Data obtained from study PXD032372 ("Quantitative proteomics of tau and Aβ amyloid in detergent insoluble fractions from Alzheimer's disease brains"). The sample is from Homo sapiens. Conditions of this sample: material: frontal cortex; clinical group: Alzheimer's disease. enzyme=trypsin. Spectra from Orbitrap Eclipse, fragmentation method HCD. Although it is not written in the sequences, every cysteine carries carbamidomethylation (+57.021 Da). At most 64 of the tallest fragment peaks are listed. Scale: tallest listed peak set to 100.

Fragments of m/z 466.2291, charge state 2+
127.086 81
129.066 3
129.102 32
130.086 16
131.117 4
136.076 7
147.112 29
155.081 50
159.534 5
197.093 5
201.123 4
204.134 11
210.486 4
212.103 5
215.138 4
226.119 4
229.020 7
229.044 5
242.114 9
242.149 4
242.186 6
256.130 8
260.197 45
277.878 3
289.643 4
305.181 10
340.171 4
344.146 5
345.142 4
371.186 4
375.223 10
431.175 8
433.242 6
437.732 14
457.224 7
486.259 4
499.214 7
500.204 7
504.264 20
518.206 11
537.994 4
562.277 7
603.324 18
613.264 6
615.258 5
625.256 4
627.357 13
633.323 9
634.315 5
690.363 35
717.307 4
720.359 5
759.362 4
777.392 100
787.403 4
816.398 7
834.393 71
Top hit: PGGSAEQTGK
Assignment confidence: high, 99%
PTMs: none | Theoretical neutral mass: 930.4407 Da | Mass error: +3.2 ppm | Explained intensity: 45% | Bonds covered: 9 of 9 | From protein: Protein piccolo (PCLO, Q9Y6V0) | Location: 4539-4548 | Precursor neutral mass: 930.444 Da | Residues the ladder does not order: none
Identified fragments:
127.09  a2
129.10  y1-H2O
130.09  y1-NH3
147.11  y1
155.08  b2
204.13  y2
212.10  b3
305.18  y3
345.14  internal GSAE
433.24  y4
457.22  parent-H2O²⁺
499.21  b6
562.28  y5
633.32  y6
759.36  y8-H2O
834.39  y9